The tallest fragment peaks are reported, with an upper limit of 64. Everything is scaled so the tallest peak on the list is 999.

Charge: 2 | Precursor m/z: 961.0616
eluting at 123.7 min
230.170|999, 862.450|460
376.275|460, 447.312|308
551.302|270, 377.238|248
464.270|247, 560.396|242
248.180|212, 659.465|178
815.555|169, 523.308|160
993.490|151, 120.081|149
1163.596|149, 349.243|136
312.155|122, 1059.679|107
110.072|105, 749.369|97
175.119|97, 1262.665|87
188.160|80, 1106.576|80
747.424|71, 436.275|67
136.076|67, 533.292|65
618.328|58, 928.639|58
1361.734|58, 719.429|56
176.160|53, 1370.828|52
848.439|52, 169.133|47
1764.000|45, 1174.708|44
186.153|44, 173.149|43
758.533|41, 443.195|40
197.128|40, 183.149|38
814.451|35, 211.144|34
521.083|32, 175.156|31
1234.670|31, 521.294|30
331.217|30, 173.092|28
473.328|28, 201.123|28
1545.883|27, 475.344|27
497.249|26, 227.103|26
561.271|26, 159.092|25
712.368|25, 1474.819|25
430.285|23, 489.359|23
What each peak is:
120.081 imm(F)
169.133 internal PV-CO
197.128 internal PV
230.170 tag ion
312.155 internal PVD
349.243 a1+
376.275 y1+
377.238 b1+
430.285 y2-NH3+
436.275 a2+
443.195 internal PVDM
447.312 y2+
464.270 b2+
523.308 a3+
533.292 b3-H2O+
551.302 b3+
560.396 y3+
659.465 y4+
719.429 a5+
747.424 b5+
758.533 y5+
815.555 y6+
862.450 b6+
928.639 y7+
993.490 b7+
1059.679 y8+
1106.576 b8+
1163.596 b9+
1174.708 y9+
1234.670 a10+
1262.665 b10+
1361.734 b11+
1370.828 y11+
1474.819 b12+
ID: (tmt)-FSSPVDMLGVVLAK(tmt)
Confidence in the match: very high
Mods: a TMT 6/10/11-plex tag on the N-terminus and a TMT 6/10/11-plex tag on K14; Elemental formula: C83[13C]8H151N17[15N]2O23S; Calculated monoisotopic mass: 1920.1160 Da; Error: -3.8 ppm; Backbone bonds with an ion: 12 of 13; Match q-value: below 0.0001; From protein: Nebulin (NEB, F6U1P4); Species: Equus caballus; Residues whose order the peaks leave open: P4-V5

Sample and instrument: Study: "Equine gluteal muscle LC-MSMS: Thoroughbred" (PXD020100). Organism of origin: Equus caballus. Experimental condition: strain: Thoroughbred; material: gluteus medius muscle; mixed groups: 5 RER-susceptible and 5 control horses in one TMT11 multiplex. Digestion of the proteins employed trypsin. Measured on Q Exactive HF.